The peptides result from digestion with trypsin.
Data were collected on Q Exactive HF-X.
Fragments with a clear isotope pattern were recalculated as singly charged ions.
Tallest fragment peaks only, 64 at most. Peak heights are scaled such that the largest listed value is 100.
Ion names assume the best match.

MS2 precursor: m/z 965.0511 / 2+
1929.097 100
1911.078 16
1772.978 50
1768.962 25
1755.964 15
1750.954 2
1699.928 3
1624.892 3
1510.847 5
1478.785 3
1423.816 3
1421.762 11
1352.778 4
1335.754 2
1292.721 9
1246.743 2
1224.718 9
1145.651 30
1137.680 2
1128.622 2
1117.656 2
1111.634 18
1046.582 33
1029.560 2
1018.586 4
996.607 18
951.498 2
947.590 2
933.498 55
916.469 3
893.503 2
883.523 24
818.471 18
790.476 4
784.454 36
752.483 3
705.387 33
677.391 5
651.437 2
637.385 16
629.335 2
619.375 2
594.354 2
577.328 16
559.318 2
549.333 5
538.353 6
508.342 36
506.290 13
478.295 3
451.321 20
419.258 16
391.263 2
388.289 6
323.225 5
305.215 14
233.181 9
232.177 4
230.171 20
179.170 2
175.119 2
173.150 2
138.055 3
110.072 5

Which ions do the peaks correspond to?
[(451.321, "y1 +K(tmtpro)"), (508.342, "y2 +G"), (637.385, "y3 +E"), (784.454, "y4 +F"), (883.523, "y5 +V"), (996.607, "y6 +I"), (1111.634, "y7 +D"), (1224.718, "y8 +I"), (1352.778, "y9 +Q"), (1423.816, "y10 +A"), (1510.847, "y11 +S"), (419.258, "b1 +(tmtpro)-N"), (506.290, "b2 +S"), (577.328, "b3 +A"), (705.387, "b4 +Q"), (818.471, "b5 +I"), (933.498, "b6 +D"), (1046.582, "b7 +I"), (1145.651, "b8 +V"), (1292.721, "b9 +F"), (1421.762, "b10 +E"), (1478.785, "b11 +G"), (619.375, "y3-H2O"), (1335.754, "y9-NH3"), (559.318, "b3-H2O"), (916.469, "b6-NH3"), (1029.560, "b7-NH3"), (1128.622, "b8-NH3"), (391.263, "a1"), (478.295, "a2"), (549.333, "a3"), (677.391, "a4"), (790.476, "a5"), (1018.586, "a7"), (1117.656, "a8"), (1929.097, "parent"), (305.215, "intact tag")]

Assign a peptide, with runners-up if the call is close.
(tmtpro)-NSAQIDIVFEGK(tmtpro)
Estimated confidence: 0.99
Alternatives: n/a

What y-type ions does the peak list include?
y1, y2, y3, y4, y5, y6, y7, y8, y9, y10 and y11.

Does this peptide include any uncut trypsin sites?
Missed cleavages: none.

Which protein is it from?
Intercellular adhesion molecule 3-like (LOC103056107, A0A9F2WFR3), residues 281 to 292.